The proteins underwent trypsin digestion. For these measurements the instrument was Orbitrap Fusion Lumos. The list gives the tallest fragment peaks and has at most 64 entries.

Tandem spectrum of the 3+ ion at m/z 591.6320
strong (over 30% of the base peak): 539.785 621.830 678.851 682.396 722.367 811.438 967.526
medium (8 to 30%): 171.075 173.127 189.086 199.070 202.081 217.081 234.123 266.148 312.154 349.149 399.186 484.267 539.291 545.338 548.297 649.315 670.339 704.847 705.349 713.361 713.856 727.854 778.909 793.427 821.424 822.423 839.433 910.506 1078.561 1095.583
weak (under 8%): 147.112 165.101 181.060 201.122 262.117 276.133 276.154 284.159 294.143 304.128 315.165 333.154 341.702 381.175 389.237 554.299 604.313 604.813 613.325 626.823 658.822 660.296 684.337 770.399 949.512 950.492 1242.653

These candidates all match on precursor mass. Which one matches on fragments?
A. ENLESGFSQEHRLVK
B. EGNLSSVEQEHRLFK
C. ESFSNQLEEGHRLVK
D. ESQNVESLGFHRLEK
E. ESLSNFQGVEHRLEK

E = ESLSNFQGVEHRLEK. How many b and y ions match? 2 for A, 2 for B, 6 for C, 9 for D and 19 for E.

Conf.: 99%
Assigned peaks:
y12²⁺ 722.367
y8 967.526
y10²⁺ 621.830
y11²⁺ 678.851
y5 682.396
y6 811.438
y9-NH3²⁺ 539.785
y12-NH3²⁺ 713.856
int(SN) 202.081
y9 1095.583
y8²⁺ 484.267
b2-H2O 199.070
y13²⁺ 778.909
int(SL-CO) 173.127
y11-NH3²⁺ 670.339
a2 189.086
y4 545.338
y9-NH3 1078.561
y9²⁺ 548.297
b4-H2O 399.186
int(NF-CO) 234.123
b3-H2O 312.154
int(SNF) 349.149
y14²⁺ 822.423
y7 910.506
y9-H2O²⁺ 539.291
y6-H2O 793.427
b2 217.081
y12-H2O²⁺ 713.361
int(SL) 201.122
y1 147.112
int(FQ) 276.133
y8-H2O 949.512
y10 1242.653
y13-NH3²⁺ 770.399
y8-NH3 950.492
y3 389.237
b6-H2O 660.296
y2 276.154
y5²⁺ 341.702
int(FQG) 333.154
int(LSN) 315.165
int(NF) 262.117